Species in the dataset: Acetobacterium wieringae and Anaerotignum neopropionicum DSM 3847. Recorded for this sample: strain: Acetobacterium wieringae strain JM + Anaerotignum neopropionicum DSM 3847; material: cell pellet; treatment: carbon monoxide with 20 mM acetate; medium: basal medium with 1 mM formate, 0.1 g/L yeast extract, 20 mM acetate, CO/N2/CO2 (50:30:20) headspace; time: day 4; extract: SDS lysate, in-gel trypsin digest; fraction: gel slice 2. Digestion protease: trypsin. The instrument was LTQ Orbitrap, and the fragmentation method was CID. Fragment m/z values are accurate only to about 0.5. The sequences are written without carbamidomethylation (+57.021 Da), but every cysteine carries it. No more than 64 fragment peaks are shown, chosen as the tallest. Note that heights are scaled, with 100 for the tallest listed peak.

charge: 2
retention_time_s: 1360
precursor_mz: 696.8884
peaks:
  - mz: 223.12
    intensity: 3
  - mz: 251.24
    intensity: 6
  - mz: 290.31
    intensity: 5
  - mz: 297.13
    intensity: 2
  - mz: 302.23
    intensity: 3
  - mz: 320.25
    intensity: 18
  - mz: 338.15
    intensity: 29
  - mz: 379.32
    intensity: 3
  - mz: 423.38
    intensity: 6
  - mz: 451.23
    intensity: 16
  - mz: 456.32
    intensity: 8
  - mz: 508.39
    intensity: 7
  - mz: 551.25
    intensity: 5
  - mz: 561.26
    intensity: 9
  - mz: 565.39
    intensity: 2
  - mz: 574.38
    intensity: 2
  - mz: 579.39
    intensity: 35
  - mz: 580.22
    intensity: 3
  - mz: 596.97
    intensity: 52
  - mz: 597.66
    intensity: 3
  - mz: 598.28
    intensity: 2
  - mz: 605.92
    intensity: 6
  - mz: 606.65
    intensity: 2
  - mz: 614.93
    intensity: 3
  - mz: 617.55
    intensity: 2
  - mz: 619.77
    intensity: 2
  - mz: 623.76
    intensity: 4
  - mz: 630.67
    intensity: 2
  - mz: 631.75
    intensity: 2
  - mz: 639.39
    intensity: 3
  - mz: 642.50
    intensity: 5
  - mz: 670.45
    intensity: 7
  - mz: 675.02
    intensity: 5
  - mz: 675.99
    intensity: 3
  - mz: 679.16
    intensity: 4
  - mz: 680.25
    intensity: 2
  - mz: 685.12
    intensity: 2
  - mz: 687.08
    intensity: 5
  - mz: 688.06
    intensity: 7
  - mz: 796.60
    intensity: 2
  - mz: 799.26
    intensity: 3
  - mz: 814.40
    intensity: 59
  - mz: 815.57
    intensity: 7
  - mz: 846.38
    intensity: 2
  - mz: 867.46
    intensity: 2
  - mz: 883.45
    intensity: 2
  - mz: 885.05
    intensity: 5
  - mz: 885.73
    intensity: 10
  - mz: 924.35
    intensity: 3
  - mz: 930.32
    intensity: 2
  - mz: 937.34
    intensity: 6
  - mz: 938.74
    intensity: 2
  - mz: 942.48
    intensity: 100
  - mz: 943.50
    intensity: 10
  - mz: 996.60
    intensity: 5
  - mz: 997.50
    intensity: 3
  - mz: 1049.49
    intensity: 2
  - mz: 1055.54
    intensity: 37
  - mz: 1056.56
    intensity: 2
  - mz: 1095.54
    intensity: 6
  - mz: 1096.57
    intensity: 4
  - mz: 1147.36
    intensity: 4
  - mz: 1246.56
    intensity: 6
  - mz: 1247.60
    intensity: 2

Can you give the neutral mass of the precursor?
Computed: 1391.762 Da. Method: (m/z − 1.00728) × 2.

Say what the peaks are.
ion	m/z
y4	456.32
y7 +PCT	814.40
y9 +GA	942.48
y10 +I	1055.54
y11++ +H	596.97
b3 +SLH	338.15
b4 +I	451.23
b5 +G	508.39
b6 +A	579.39
b9 +PCT	937.34
b12 +PIV	1246.56
y8-H2O	867.46
b3-H2O	320.25
b6-H2O	561.26
b6 M+1	580.22
y7 M+1	815.57
y9 M+1	943.50
y10 M+1	1056.56
b12 M+1	1247.60

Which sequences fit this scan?
* SLHIGAPCTPIVK, 0.99

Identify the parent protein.
Ion-translocating oxidoreductase complex subunit C (rnfC_2, A0A1F2PI88, Acetobacterium wieringae), residues 40 to 52.